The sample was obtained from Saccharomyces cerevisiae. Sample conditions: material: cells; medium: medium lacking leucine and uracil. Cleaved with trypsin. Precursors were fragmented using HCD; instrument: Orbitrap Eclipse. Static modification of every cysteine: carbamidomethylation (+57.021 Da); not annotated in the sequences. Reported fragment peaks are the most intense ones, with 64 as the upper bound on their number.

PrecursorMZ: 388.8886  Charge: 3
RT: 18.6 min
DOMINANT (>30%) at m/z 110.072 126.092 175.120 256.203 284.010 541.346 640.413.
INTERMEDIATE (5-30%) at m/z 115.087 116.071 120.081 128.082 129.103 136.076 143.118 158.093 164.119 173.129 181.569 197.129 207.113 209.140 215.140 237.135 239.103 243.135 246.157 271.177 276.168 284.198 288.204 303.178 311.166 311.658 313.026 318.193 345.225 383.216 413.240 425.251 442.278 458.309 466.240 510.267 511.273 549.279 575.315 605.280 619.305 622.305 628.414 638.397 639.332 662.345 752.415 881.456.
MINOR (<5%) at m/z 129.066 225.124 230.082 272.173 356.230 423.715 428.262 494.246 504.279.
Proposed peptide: K[Acetyl]LEIQQHAR [99%]
Mods: acetylation on K1
Formula: C50H85N17O15
Calculated mass: 1163.6411 Da
Share of listed intensity explained: 39%
Cleavages seen: 7 of 8
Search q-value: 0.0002
Protein match: Large ribosomal subunit protein eL43A (RPL43A, P0CX25)
Organism: Saccharomyces cerevisiae
Assigned peaks: 175.120 = y(1); 246.157 = y(2); 383.216 = y(3); 511.273 = y(4); 639.332 = y(5); 752.415 = y(6); 881.456 = y(7); 284.198 = b(2); 413.240 = b(3); 158.093 = y(1)-NH3; 494.246 = y(4)-NH3; 622.305 = y(5)-NH3; 311.658 = y(5)-NH3 2+; 143.118 = a(1); 256.203 = a(2); 110.072 = imm H; 126.092 = imm K(ac)-NH3